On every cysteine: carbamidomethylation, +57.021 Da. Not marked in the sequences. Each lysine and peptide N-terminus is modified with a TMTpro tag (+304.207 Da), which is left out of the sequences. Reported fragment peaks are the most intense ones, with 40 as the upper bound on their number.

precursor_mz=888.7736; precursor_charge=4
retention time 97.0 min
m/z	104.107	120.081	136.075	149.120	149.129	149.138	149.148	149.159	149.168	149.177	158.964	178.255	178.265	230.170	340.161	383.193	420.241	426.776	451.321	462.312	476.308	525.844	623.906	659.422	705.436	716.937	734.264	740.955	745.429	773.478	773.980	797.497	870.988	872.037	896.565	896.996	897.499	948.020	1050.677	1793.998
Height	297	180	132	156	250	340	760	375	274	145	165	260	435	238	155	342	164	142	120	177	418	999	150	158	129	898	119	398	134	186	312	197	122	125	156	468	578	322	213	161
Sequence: DKVVPVADIITPNQFEAELLSGRK - 0.90
Molecular formula: C142[13C]21H270N34[15N]6O46
Calculated mass: 3551.0545 Da
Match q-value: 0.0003
Precursor neutral mass: 3551.065 Da
Matched peaks:
  451.321 y1+
  896.996 y13++
  420.241 b1+
  426.776 b2++
  476.308 b3++
  1050.677 b4+
  525.844 b4++
  623.906 b6++
  659.422 b7++
  716.937 b8++
  773.478 b9++
  872.037 b11-NH3++
  340.161 internal PNQ
  383.193 internal PVAD
  120.081 imm. F
  773.980 b9++ iso1
  897.499 y13++ iso1

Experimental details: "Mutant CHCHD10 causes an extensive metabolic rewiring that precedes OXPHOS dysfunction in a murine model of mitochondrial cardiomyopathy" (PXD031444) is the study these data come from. This sample is of Mus musculus origin. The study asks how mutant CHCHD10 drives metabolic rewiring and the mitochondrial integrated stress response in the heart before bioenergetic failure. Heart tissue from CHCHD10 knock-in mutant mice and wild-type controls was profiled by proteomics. Experimental condition: material: heart. Digested with trypsin. Fragmentation: HCD; instrument: Orbitrap Fusion Lumos.